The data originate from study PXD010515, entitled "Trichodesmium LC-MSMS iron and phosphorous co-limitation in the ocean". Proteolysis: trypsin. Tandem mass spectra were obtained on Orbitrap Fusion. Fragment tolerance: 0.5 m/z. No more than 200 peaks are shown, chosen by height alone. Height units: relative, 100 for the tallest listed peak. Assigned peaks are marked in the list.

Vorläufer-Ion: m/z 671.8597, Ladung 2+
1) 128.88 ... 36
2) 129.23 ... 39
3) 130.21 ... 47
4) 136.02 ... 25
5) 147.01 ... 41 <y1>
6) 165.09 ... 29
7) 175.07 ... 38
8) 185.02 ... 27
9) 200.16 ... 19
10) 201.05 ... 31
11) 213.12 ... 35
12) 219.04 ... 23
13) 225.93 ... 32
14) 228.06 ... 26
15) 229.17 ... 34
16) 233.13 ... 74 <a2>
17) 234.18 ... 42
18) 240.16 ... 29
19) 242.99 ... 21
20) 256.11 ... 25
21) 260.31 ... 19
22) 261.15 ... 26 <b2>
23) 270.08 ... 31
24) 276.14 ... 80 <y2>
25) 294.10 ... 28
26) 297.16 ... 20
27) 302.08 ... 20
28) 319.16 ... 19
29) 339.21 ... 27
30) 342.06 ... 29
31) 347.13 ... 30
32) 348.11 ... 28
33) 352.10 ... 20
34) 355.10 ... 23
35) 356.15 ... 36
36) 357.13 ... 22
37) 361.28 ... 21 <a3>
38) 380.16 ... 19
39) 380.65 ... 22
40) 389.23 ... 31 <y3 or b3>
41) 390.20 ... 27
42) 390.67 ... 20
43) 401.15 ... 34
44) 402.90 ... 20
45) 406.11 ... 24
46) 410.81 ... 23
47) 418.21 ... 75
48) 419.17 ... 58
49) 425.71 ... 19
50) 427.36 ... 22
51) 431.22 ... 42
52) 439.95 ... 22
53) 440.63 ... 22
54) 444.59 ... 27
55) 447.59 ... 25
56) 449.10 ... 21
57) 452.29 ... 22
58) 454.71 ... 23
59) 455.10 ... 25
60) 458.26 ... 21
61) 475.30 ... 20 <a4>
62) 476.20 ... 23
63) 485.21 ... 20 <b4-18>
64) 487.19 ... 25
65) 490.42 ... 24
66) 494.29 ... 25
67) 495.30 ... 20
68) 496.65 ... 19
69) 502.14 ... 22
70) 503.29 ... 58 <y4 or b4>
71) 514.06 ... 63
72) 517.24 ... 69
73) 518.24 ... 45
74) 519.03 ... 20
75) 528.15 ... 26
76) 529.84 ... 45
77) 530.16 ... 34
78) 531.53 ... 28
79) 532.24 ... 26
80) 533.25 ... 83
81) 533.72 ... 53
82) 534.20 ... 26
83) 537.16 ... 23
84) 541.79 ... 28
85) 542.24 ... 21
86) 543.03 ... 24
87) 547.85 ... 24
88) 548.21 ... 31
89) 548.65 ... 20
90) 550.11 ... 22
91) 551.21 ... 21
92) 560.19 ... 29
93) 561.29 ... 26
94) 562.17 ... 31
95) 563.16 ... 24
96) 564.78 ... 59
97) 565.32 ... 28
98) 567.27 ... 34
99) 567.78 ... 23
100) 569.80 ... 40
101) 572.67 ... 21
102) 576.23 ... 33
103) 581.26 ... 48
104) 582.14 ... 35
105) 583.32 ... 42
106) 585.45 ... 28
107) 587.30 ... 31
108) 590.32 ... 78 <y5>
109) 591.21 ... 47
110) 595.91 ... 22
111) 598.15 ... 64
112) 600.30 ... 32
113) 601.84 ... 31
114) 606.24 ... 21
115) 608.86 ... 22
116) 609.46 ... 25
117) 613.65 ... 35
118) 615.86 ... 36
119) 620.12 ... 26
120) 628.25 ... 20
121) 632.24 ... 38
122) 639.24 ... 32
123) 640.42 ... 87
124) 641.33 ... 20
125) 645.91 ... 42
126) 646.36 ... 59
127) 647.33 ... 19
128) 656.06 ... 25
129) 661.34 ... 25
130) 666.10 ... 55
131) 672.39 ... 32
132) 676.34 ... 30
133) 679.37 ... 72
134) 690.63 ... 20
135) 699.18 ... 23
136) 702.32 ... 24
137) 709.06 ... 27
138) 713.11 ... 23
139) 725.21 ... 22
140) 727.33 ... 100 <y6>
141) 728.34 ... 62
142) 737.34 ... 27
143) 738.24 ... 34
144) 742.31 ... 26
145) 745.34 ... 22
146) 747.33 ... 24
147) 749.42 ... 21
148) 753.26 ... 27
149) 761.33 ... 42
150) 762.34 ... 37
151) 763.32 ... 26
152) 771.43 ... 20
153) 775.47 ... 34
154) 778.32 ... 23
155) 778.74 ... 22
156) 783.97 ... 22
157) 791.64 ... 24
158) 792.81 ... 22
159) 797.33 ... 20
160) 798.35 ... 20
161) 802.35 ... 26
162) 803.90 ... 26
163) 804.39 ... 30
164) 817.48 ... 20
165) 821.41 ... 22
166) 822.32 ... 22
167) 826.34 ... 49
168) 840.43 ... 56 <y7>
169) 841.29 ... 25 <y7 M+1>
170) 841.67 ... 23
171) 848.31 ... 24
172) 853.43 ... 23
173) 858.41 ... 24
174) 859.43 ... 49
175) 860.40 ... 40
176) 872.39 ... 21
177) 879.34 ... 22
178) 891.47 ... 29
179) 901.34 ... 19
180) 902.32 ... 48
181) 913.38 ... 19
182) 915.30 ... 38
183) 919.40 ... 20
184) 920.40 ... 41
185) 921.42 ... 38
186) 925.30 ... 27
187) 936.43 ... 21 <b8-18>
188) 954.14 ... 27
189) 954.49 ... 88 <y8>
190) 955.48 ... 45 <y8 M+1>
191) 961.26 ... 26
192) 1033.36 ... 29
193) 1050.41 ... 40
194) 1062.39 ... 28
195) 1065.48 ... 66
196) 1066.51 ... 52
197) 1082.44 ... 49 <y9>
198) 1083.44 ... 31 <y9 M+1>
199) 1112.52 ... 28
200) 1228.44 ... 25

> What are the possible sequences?
IFQNIHSNLEK
P(correct): 0.99
Alternative assignments: none

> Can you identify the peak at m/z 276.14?
Assignment for m/z 276.14: y2, i.e. the last 2 residues (EK), charge 1+.

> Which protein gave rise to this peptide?
Uncharacterized protein (Tery_3870, Q10XW5), residues 66 to 76.

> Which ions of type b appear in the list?
b2.

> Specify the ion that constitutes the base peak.
At m/z 727.33: y6, corresponding to the last 6 residues (HSNLEK), charge 1+.